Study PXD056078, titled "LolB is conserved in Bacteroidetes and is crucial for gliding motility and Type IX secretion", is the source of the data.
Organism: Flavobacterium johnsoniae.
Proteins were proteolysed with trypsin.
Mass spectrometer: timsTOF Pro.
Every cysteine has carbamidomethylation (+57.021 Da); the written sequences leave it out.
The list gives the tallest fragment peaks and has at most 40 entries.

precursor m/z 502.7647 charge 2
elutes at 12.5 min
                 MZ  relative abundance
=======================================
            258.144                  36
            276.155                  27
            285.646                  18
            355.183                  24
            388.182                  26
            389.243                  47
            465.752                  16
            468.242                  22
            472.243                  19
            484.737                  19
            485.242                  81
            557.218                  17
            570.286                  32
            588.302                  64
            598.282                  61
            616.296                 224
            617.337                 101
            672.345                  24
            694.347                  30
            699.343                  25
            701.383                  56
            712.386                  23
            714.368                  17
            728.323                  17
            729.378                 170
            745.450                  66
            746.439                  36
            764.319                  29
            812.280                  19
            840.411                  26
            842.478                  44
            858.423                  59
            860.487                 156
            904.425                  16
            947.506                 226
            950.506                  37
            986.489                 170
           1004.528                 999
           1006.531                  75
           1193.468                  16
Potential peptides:
1) GSDKDLIEK (confidence 90%)
Molecular formula: C42H73N11O17 | Precursor error: -3.7 ppm | Observed mass: 1003.515 Da
Annotated peaks: 276.16 -> y2, 389.24 -> y3, 745.45 -> y6, 860.49 -> y7, 947.51 -> y8, 388.18 -> b4, 616.30 -> b6, 729.38 -> b7, 858.42 -> b8, 258.14 -> y2-18, 842.48 -> y7-18, 598.28 -> b6-18, 840.41 -> b8-18, 588.30 -> a6, 701.38 -> a7, 1004.53 -> precursor, 472.24 -> int. DKDL